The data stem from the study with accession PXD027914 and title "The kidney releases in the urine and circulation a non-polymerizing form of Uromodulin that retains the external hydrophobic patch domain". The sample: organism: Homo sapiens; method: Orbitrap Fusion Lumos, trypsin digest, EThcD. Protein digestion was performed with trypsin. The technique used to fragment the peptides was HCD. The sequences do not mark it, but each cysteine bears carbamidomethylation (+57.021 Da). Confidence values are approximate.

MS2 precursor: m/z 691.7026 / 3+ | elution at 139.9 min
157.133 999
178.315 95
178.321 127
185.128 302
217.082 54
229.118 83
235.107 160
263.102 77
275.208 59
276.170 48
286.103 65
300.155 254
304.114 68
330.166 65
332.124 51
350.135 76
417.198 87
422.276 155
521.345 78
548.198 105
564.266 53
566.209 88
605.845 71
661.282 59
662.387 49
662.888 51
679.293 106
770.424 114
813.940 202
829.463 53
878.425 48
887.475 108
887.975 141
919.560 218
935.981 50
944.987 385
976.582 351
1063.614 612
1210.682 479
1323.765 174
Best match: AIDFSSELFSGPTSLVFKK
How sure: 99%
Mods: none
Explained intensity: 89%
Bond coverage: 12 of 18
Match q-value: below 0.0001
Precursor neutral mass: 2072.086 Da
Assignments: 157.133 a2, 185.128 b2, 217.082 int. SE, 229.118 int. ID, 235.107 int. FS, 263.102 int. DF, 275.208 y2, 276.170 int. FK, 286.103 int. SSE-H2O, 300.155 b3, 304.114 int. SSE, 330.166 int. SEL, 332.124 int. DFS-H2O, 350.135 int. DFS, 417.198 int. SSEL, 422.276 y3, 521.345 y4, 605.845 y11(2+), 662.387 y12(2+), 662.888 y12(2+)+i, 770.424 y14(2+), 813.940 y15(2+), 887.475 y16(2+), 887.975 y16(2+)+i, 919.560 y8, 935.981 y17-H2O(2+), 944.987 y17(2+), 976.582 y9, 1063.614 y10, 1210.682 y11, 1323.765 y12